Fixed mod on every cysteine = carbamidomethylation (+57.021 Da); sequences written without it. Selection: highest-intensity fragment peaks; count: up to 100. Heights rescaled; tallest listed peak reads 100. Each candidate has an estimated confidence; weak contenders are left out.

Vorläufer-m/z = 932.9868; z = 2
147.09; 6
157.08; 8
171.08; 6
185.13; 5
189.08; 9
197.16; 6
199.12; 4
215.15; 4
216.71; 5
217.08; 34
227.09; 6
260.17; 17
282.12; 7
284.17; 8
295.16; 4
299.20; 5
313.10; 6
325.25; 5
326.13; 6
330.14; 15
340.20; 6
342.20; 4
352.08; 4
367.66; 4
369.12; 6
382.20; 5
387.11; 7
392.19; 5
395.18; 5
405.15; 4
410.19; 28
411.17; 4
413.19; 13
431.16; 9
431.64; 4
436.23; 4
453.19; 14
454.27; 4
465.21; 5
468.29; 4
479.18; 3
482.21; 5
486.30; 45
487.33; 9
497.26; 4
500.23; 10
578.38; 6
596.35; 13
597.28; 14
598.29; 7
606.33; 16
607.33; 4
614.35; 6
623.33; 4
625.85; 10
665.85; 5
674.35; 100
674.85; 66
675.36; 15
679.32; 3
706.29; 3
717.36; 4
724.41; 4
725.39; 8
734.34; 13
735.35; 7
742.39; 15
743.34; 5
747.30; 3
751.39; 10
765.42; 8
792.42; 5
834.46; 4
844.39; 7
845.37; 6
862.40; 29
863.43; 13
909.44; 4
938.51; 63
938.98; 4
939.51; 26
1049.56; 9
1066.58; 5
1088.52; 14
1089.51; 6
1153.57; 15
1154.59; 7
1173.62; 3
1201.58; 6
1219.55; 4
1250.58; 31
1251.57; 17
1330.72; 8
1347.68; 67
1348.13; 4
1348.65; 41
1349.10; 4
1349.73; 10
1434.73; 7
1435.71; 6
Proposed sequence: SEITSPPSQPVQQPELK
Match confidence: very high
Lower-ranked matches: none in contention
Matched intensity: 49%
Backbone bonds with an ion: 13 of 16
Protein's organism: Trichodesmium erythraeum
Precursor neutral mass: 1863.959 Da
Order taken from the database: S1-E2, P10-V11, P14-E15
Fragment ions:
674.35,y12^2
1347.68,y12
938.51,y8
486.30,y4
217.08,b2
1250.58,y11
260.17,y2
742.39,y6
330.14,b3
1153.57,y10
597.28,b6-H2O or y5-NH3
596.35,y5-H2O
413.19,b4-H2O
500.23,b5-H2O
625.85,y11^2
1049.56,y9-NH3
487.33,y4 13C
431.16,b4
189.08,a2
1330.72,y12-NH3
725.39,y6-NH3
1434.73,y13
1154.59,y10 13C
614.35,y5
147.09,y1
1435.71,y13 13C
1066.58,y9
743.34,y6 13C
468.29,y4-H2O
909.44,b9-H2O
199.12,b2-H2O
724.41,y6-H2O

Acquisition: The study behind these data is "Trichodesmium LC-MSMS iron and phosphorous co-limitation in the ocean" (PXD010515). The sample derives from Trichodesmium erythraeum IMS101. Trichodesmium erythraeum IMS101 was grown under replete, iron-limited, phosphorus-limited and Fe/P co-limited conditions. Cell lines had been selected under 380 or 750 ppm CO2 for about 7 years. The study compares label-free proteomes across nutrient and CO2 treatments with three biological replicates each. Recorded for this sample: strain: IMS101. The proteins were cleaved with trypsin. Data acquired on Orbitrap Fusion. Fragments were measured at unit resolution, so match them within 0.5 m/z.